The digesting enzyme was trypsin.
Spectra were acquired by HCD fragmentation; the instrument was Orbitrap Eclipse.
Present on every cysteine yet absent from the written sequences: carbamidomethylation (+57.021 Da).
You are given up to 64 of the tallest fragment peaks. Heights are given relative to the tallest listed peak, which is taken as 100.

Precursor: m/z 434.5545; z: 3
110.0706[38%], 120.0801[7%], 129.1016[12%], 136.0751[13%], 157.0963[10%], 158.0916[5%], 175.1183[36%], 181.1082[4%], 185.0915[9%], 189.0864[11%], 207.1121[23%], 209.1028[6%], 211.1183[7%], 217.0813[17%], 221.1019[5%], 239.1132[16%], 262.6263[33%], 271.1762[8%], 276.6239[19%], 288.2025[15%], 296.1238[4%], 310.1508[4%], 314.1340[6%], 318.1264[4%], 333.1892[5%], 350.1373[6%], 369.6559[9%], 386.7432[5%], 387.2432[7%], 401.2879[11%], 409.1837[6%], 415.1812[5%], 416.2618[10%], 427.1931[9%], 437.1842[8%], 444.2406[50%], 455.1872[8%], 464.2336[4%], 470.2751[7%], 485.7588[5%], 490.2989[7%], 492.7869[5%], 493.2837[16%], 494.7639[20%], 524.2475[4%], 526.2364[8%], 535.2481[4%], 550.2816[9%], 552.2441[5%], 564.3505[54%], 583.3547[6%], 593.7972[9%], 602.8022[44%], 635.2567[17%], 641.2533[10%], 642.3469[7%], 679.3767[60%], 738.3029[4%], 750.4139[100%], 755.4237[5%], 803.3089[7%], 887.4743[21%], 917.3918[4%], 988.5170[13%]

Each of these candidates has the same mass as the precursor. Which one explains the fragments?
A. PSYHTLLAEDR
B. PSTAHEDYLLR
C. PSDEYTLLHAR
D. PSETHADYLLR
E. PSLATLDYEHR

D fits best. Compare the matched b and y ions: 3 for A, 9 for B, 3 for C, 18 for D and 4 for E.

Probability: 0.99
Assigned peaks:
imm(H) 110.0706
imm(Y) 136.0751
a2 157.0963
y1-17 158.0916
y1 175.1183
internal HA-28 181.1082
b2 185.0915
internal SE-28 189.0864
internal HA 209.1028
internal TH-28 211.1183
internal SE 217.0813
internal TH-18 221.1019
internal TH 239.1132
y2-17 271.1762
b5^2+ 276.6239
y2 288.2025
b3-18 296.1238
internal THA 310.1508
b3 314.1340
internal SET 318.1264
internal ADY 350.1373
b7^2+ 369.6559
y3 401.2879
b4 415.1812
y7^2+ 444.2406
internal SETH 455.1872
y8-18^2+ 485.7588
y8^2+ 494.7639
a5 524.2475
y9-18^2+ 550.2816
b5 552.2441
y4 564.3505
y10-18^2+ 593.7972
y10^2+ 602.8022
y5 679.3767
b7 738.3029
y6 750.4139
y7 887.4743
y8 988.5170